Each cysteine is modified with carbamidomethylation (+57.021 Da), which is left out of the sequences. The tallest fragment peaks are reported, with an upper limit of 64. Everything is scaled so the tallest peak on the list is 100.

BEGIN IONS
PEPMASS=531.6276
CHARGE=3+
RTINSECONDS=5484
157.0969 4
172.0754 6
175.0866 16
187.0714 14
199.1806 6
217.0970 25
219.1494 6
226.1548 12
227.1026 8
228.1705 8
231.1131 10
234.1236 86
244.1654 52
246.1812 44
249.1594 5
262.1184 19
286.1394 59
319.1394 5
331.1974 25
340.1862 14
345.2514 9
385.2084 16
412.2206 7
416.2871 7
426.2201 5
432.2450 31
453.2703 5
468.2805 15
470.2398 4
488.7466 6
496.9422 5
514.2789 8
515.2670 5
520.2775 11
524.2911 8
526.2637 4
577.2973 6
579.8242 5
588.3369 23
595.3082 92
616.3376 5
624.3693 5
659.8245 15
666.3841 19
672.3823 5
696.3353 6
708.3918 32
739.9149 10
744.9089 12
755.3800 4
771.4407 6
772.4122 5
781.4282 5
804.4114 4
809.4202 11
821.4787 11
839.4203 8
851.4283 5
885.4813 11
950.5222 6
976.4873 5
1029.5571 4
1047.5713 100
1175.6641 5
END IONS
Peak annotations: 244.1654 = y2+ +PK, 331.1974 = y3+ +S, 432.2450 = y4+ +T, 595.3082 = y5+ +Y, 708.3918 = y6+ +I, 821.4787 = y7+ +L, 950.5222 = y8+ +E, 1047.5713 = y9+ +P, 524.2911 = y9++, 1175.6641 = y10+ +K, 588.3369 = y10++, 666.3841 = y12++ +GV, 739.9149 = y13++ +F, 262.1184 = b2+ +NF, 319.1394 = b3+ +G, 885.4813 = b8+, 226.1548 = y2-H2O+, 157.0969 = y3-H2O++, 577.2973 = y5-H2O+, 1029.5571 = y9-H2O+, 579.8242 = y10-NH3++, 234.1236 = a2+, 227.1026 = internal-PE, 228.1705 = internal-VK, 286.1394 = internal-TSP, 340.1862 = internal-PEL, 453.2703 = internal-PELI, 468.2805 = internal-KPEL, 616.3376 = internal-PELIY
Peptide candidates:
#1 NFGVKPELIYTSPK [99%]
Elemental formula: C75H117N17O21
Mass error: -0.0 ppm
Share of listed intensity explained: 68%
Backbone bonds with an ion: 12 of 13
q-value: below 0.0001
From protein: Phosphohistidine phosphatase SixA (aq_1173, O67234)
Neutral mass: 1591.861 Da

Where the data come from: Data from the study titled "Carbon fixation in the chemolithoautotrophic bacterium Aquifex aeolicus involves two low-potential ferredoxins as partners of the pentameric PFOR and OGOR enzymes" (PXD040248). The analysed material came from Aquifex aeolicus. Conditions of this sample: strain: VF5; material: cells; medium: SME mineral medium with H2/CO2 and thiosulfate; time: late exponential phase; extract: soluble fraction. Digestion of the proteins employed trypsin. Note that the data were acquired on Q Exactive with HCD fragmentation.